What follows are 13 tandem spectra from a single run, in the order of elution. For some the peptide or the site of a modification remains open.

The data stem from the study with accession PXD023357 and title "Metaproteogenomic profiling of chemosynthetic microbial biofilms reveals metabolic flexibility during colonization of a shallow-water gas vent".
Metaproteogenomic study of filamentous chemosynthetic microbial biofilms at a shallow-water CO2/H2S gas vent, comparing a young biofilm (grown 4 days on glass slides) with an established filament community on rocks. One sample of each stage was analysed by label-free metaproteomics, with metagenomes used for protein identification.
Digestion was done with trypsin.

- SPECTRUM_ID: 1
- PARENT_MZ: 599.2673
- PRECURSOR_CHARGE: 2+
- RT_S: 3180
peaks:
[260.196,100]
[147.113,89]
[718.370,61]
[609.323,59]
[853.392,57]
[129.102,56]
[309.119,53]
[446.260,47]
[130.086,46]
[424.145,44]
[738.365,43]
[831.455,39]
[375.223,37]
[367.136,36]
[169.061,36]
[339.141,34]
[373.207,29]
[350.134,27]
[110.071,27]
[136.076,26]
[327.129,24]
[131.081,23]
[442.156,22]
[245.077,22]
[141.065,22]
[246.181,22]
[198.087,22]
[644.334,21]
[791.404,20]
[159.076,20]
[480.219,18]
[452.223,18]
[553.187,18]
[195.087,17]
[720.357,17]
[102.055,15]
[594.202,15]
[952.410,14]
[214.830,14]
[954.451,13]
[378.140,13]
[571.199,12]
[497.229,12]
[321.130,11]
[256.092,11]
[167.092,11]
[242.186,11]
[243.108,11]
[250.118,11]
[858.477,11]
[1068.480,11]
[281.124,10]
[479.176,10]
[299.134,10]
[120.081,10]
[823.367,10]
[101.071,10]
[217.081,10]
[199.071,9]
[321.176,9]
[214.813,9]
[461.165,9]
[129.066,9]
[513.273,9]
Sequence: no reliable match

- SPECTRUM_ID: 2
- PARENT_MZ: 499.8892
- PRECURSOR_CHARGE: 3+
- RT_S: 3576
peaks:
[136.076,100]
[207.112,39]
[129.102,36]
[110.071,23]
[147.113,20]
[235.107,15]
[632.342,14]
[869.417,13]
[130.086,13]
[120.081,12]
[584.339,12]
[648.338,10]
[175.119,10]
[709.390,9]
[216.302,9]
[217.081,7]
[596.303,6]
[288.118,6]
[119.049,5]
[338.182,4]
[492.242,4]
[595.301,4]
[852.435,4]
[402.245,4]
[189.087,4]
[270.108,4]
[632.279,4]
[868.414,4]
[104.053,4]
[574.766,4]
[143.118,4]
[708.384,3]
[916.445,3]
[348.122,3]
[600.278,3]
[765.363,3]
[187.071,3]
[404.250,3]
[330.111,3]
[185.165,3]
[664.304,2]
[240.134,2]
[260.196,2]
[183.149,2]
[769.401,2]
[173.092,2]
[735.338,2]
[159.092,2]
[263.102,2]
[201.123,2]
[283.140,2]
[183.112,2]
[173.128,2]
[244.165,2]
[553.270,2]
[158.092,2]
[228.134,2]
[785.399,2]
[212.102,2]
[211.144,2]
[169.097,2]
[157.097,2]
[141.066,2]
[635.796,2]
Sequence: YADTMM[+15.9949]HPMGSIK [moderate, 65%]; YADTMMHPM[+15.9949]GSIK [very low, 15%]; YADTM[+15.9949]MHPMGSIK [very low, 15%]
Peak identities (top candidate):
imm Y 136.08
a2+ 207.11
y1-H2O+ 129.10
imm H 110.07
y1+ 147.11
b2+ 235.11
y6+ 632.34
y1-NH3+ 130.09
int. DT 217.08
int. ADT 288.12
y8-CH4SO+ 852.44
int. DT-CO 189.09
int. ADT-H2O 270.11
y11++ 632.28
imm M 104.05
y10++ 574.77
y8+ 916.45
int. DTM 348.12
y11-CH4SO++ 600.28
int. AD 187.07
y4+ 404.25
int. DTM-H2O 330.11
y2+ 260.20
y7+ 769.40
int. SI 201.12
int. SI-H2O 183.11
int. SI-CO 173.13

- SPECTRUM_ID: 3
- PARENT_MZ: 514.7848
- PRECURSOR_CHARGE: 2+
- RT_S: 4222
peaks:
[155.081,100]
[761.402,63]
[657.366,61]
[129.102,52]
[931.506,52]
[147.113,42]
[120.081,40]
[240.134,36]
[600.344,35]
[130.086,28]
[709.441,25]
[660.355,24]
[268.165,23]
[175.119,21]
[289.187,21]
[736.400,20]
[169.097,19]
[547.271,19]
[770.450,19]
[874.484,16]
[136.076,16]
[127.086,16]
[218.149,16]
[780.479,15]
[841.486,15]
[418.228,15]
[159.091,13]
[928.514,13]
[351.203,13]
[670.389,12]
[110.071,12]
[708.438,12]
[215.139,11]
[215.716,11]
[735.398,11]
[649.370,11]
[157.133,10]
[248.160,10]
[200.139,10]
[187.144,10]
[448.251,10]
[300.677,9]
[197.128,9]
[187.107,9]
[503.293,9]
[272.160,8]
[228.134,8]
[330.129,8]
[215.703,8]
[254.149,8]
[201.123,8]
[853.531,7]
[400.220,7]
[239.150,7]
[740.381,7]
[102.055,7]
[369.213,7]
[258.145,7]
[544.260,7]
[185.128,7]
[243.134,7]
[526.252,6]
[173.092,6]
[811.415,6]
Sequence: [+26.0157]-AGITLEEAAK [high, 90%]
Mass error: +0.1 ppm | Explained intensity: 53%
Peak identities:
b2+ 155.08
y7+ 761.40
y1-H2O+ 129.10
y9+ 931.51
y1+ 147.11
y1-NH3+ 130.09
y6+ 660.36
b3+ 268.17
y3+ 289.19
y5+ 547.27
y8+ 874.48
a2+ 127.09
y2+ 218.15
y4+ 418.23
b4-H2O+ 351.20
int. IT 215.14
y2-H2O+ 200.14
int. IT-CO 187.14
int. IT-H2O 197.13
y3-NH3+ 272.16
int. EEA 330.13
y2-NH3+ 201.12
y4-H2O+ 400.22
b7+ 740.38
imm E 102.06
b4+ 369.21
int. LE 243.13
b8+ 811.42

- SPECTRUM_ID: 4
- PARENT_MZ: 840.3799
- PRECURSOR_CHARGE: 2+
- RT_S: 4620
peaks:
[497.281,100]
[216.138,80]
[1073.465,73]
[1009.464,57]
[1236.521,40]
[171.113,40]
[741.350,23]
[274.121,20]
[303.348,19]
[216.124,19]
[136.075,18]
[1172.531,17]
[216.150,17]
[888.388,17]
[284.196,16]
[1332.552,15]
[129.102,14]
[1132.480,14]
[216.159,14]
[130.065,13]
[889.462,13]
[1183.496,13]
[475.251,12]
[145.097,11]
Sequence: VALC[+57.0215]YGQM[+15.9949]S[+27.9949]EPPGAR [high, 90%]
Mass error: +0.5 ppm | Explained intensity: 65%
Peak identities:
y5+ 497.28
y10+ 1073.47
y10-CH4SO+ 1009.46
y11+ 1236.52
b2+ 171.11
y7+ 741.35
int. LC[+57.0215] 274.12
imm Y 136.08
y11-CH4SO+ 1172.53
y8+ 888.39
b3+ 284.20
y12-CH4SO+ 1332.55

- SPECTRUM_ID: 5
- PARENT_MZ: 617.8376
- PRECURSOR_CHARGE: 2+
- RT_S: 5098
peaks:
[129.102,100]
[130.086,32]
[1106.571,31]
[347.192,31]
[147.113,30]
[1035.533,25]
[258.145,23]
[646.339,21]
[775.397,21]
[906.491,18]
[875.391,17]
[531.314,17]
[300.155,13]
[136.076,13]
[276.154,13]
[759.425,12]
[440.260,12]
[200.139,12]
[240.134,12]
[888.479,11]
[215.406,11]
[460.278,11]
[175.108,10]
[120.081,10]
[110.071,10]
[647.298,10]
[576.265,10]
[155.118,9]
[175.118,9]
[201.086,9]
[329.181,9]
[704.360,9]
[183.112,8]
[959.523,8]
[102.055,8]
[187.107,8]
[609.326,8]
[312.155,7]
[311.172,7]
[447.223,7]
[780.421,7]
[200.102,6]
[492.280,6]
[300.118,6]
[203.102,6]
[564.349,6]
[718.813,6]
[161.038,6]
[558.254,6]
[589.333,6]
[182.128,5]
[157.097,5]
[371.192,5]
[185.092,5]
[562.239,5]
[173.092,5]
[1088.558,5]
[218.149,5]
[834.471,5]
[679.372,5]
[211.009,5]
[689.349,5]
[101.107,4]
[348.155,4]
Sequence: no peptide assigned

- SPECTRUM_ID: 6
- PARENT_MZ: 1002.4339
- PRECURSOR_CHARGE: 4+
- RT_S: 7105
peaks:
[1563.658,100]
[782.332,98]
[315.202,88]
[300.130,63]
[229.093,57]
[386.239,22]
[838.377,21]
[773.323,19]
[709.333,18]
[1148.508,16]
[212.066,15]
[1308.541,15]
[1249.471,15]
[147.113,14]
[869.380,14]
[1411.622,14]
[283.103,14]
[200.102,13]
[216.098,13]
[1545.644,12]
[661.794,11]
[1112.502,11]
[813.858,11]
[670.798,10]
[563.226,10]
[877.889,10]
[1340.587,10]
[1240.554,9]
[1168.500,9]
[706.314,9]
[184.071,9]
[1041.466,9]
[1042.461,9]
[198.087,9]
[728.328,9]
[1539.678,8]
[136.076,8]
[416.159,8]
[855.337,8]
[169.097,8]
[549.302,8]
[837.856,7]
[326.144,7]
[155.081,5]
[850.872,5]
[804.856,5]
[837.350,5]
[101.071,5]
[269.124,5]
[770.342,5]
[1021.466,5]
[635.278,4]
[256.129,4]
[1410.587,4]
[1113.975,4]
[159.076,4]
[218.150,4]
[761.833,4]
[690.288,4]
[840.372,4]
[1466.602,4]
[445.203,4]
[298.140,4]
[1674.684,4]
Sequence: TNAPEASHTLM[+15.9949]N[+0.9840]AAQSAGMNTGAAQPGTC[+57.0215]FYEC[+57.0215]YAPAK at M+1 [low, 40%]; TNAPEASHTLM[+15.9949]NAAQSAGMN[+0.9840]TGAAQPGTC[+57.0215]FYEC[+57.0215]YAPAK at M+1 [very low, 30%]; TNAPEASHTLM[+15.9949]NAAQ[+0.9840]SAGMNTGAAQPGTC[+57.0215]FYEC[+57.0215]YAPAK at M+1 [very low, 10%]; TNAPEASHTLM[+15.9949]NAAQSAGMNTGAAQ[+0.9840]PGTC[+57.0215]FYEC[+57.0215]YAPAK at M+1 [very low, 5%]
Peak identities (top candidate):
y13+ 1563.66
y13++ 782.33
y3+ 315.20
y4+ 386.24
y7+ 838.38
y13-H2O++ 773.32
y6+ 709.33
y9+ 1148.51
y10+ 1308.54
y1+ 147.11
int. AQ 200.10
b2+ 216.10
y13-H2O+ 1545.64
int. PGTC[+57.0215]F 563.23
b28-H2O++ 1340.59
b2-H2O+ 198.09
imm Y 136.08
int. PGTC[+57.0215] 416.16
int. AP 169.10
y5+ 549.30
y14-NH3++ 837.86
int. SHT 326.14
int. PG 155.08
y14-H2O++ 837.35
imm Q 101.07
b3-H2O+ 269.12
int. PGT 256.13
y27-NH3++ 1410.59
b23-NH3++ 1113.98
int. AS 159.08
y2+ 218.15
y12+ 1466.60
int. APE 298.14
y14-NH3+ 1674.68

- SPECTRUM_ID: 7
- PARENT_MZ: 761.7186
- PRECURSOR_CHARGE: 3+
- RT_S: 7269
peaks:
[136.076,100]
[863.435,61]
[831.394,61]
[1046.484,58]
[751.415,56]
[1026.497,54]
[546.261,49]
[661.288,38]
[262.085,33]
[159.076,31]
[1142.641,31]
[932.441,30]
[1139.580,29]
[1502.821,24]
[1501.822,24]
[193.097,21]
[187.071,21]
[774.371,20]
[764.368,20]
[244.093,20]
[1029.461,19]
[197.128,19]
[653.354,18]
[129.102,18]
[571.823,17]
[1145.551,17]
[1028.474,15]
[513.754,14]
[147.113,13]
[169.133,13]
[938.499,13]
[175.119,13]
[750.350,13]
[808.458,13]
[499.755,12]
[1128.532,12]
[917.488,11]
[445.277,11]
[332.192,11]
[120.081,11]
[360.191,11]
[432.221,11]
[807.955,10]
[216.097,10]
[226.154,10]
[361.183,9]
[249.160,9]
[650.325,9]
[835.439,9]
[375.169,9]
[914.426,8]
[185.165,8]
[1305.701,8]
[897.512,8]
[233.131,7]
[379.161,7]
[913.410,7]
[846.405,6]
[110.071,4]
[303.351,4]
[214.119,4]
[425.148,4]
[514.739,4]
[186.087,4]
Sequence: DAGYNM[+15.9949]IPIYPKEDTILGQK at M+1 [high, 90%]
Explained intensity: 31%
Peak identities:
imm Y 136.08
y13++ 751.42
a2+ 159.08
y13+ isotope 1502.82
y13+ 1501.82
b2+ 187.07
b3+ 244.09
y1-H2O+ 129.10
y1+ 147.11
y16++ 938.50
y14++ isotope 808.46
y4+ 445.28
y3+ 332.19
y14++ 807.96
a3+ 216.10
int. NM[+15.9949]I 375.17
int. YNM[+15.9949] 425.15

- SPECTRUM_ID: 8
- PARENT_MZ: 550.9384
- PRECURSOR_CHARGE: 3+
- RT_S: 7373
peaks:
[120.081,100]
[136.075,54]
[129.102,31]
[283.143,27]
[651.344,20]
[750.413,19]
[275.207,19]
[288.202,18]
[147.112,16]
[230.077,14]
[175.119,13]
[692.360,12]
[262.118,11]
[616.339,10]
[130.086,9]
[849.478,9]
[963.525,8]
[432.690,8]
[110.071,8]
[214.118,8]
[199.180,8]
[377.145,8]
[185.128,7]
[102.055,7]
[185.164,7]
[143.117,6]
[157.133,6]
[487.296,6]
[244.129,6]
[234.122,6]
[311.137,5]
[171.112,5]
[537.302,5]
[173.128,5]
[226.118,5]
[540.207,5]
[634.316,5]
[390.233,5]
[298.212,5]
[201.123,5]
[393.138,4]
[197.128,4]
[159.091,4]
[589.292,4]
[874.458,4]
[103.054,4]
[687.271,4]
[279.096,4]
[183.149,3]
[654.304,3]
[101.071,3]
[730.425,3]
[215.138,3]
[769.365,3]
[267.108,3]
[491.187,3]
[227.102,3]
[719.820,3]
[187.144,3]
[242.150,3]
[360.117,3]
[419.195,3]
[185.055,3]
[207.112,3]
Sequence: FYDNFNVVNFDKK at M+1 [very high, 99%]
Explained intensity: 66%
Peak identities:
imm F 120.08
imm Y 136.08
y1-H2O+ 129.10
a2+ 283.14
y5+ 651.34
y6+ 750.41
y2+ 275.21
y1+ 147.11
int. DN 230.08
int. NF 262.12
y1-NH3+ 130.09
y7+ 849.48
y8+ 963.53
int. NV 214.12
int. DNF 377.15
int. DK 244.13
int. NF-CO 234.12
b2+ 311.14
y4+ 537.30
b4+ 540.21
y5-NH3+ 634.32
y3+ 390.23
int. YDN 393.14
b5+ 687.27
int. YD 279.10
int. DNFN 491.19

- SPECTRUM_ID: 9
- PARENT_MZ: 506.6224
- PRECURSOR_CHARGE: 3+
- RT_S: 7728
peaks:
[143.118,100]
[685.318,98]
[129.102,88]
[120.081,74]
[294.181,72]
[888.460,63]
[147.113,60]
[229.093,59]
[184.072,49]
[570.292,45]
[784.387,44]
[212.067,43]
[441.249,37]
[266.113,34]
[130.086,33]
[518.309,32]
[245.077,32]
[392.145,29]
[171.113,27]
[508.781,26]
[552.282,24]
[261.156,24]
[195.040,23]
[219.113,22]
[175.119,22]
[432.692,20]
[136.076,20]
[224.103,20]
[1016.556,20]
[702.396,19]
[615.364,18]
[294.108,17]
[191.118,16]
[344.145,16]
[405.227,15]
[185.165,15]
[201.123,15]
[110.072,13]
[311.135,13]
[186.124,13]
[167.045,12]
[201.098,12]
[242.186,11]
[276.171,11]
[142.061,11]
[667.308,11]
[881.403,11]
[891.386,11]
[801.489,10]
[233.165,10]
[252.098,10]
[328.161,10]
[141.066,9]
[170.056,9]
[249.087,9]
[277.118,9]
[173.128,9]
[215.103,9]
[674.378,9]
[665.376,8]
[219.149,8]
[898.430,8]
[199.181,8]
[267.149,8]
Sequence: none found

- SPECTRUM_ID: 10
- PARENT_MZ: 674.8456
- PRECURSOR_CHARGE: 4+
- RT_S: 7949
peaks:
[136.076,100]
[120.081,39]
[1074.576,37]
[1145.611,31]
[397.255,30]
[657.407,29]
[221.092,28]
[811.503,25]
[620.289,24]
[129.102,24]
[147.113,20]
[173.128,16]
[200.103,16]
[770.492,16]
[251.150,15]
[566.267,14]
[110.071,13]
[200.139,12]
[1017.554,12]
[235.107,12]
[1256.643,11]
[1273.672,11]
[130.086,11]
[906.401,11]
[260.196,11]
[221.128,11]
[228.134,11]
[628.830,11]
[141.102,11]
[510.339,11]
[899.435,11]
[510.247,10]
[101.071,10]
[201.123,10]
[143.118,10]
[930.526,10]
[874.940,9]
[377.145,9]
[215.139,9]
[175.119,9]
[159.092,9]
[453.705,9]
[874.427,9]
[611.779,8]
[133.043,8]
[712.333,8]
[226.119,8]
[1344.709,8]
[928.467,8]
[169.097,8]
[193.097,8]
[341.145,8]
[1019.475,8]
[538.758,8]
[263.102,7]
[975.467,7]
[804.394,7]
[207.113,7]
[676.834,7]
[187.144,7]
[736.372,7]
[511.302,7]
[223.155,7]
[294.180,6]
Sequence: YGITVNHNPN[+0.9840]QIAQAGSC[+57.0215]IFIHIK [low, 45%]; YGITVNHN[+0.9840]PNQIAQAGSC[+57.0215]IFIHIK [very low, 15%]; YGITVN[+0.9840]HNPNQIAQAGSC[+57.0215]IFIHIK [very low, 15%]; YGITVNHNPNQ[+0.9840]IAQAGSC[+57.0215]IFIHIK [very low, 15%]
Peak identities (top candidate):
imm Y 136.08
imm F 120.08
y9+ 1074.58
y10+ 1145.61
y3+ 397.26
y5+ 657.41
b2+ 221.09
b11++ 620.29
y1-H2O+ 129.10
y1+ 147.11
int. TV-CO 173.13
int. AQ 200.10
y6+ 770.49
int. IH 251.15
imm H 110.07
y8+ 1017.55
y11-NH3+ 1256.64
y11+ 1273.67
y1-NH3+ 130.09
y2+ 260.20
y11-NH3++ 628.83
y4+ 510.34
b8+ 899.44
imm Q 101.07
int. TV 201.12
y7+ 930.53
int. IT 215.14
b11-NH3++ 611.78
imm C(cam) 133.04
y12+ 1344.71
a2+ 193.10
int. PN[+0.9840]Q 341.15
b12++ 676.83
int. IT-CO 187.14
int. IFIH 511.30
int. IH-CO 223.16

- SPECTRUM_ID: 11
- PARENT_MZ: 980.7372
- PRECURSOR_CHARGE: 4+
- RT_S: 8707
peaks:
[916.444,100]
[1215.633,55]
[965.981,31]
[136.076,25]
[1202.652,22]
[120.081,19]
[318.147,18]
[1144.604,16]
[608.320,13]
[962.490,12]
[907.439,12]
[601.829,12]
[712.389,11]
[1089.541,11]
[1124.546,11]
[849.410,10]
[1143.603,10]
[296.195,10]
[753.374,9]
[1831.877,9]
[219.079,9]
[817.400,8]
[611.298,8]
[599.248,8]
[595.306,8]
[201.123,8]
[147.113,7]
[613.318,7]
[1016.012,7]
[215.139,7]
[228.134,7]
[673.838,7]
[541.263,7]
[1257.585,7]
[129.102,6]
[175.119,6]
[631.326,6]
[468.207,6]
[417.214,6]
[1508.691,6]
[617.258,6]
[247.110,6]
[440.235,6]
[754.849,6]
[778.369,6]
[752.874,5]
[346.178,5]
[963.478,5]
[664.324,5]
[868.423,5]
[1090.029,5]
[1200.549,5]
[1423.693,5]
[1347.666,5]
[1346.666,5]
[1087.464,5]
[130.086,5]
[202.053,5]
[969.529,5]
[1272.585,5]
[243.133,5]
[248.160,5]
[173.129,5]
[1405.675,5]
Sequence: VTITDTVSGLESGYFVAM[+15.9949]VVPTEGTMPGVLANSHHAGR at M+3 [high, 90%]
Explained intensity: 72%
Peak identities:
y18++ 916.44
y12+ 1215.63
y19++ 965.98
imm Y 136.08
imm F 120.08
int. VAM[+15.9949] 318.15
y12++ 608.32
y9+ 962.49
y18-H2O++ 907.44
b7-H2O+ 712.39
y22++ 1124.55
y8+ 849.41
b3-H2O+ 296.20
y15++ isotope 753.37
y18+ 1831.88
int. AM[+15.9949] 219.08
y16++ 817.40
y18+++ 611.30
b2+ 201.12
b6-H2O+ 613.32
int. TI 215.14
y13++ 673.84
y1+ 175.12
b6+ 631.33
int. VAM[+15.9949]V 417.21
int. PTEGTM 617.26
int. M[+15.9949]V 247.11
y4+ 440.24
y7+ 778.37
y15++ 752.87
int. M[+15.9949]VV 346.18
y6+ 664.32
b14+ 1423.69
y13+ isotope 1347.67
y13+ 1346.67
b10-H2O+ 969.53
int. LE 243.13
a2+ 173.13
b14-H2O+ 1405.68

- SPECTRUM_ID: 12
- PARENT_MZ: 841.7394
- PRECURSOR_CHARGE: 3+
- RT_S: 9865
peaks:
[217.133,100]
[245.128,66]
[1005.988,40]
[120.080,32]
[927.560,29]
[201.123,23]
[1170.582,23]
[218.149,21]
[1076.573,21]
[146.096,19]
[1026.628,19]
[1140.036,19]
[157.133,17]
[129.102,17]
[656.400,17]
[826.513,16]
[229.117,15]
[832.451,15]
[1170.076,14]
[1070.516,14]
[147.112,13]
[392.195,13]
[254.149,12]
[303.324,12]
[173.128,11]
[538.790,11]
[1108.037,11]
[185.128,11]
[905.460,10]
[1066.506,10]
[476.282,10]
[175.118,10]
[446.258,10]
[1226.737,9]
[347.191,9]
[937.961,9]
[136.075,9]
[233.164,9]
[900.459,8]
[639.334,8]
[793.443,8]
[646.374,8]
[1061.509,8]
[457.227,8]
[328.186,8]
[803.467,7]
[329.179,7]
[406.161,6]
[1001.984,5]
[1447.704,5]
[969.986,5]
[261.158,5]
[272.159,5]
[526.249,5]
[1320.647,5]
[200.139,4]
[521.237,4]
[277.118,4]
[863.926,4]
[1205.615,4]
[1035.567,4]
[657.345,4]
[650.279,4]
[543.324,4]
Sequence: [+26.0157]-FAFEEFM[+15.9949]TDEAKELFTVVEAK [high, 85%]
Mass error: +1.5 ppm | Explained intensity: 53%
Peak identities:
a2+ 217.13
b2+ 245.13
imm F 120.08
y2-NH3+ 201.12
y2+ 218.15
a1+ 146.10
y19++ 1140.04
y1-H2O+ 129.10
int. VE 229.12
y1+ 147.11
b3+ 392.20
y19-CH4SO++ 1108.04
y18++ 1066.51
y4+ 446.26
y3+ 347.19
int. LF-CO 233.16
y7+ 793.44
y6+ 646.37
int. VVE 328.19
y3-H2O+ 329.18
int. FEE 406.16
y17++ 1001.98
y17-CH4SO++ 969.99
int. LF 261.16
y2-H2O+ 200.14
b4+ 521.24
int. FE 277.12
y15++ 863.93
y9+ 1035.57
b5+ 650.28

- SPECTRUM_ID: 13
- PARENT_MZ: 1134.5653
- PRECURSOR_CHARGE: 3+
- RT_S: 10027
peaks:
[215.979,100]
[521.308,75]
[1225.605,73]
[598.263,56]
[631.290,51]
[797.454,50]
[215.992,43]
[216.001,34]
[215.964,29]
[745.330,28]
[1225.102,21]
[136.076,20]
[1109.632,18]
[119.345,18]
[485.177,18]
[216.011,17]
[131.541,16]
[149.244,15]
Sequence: unknown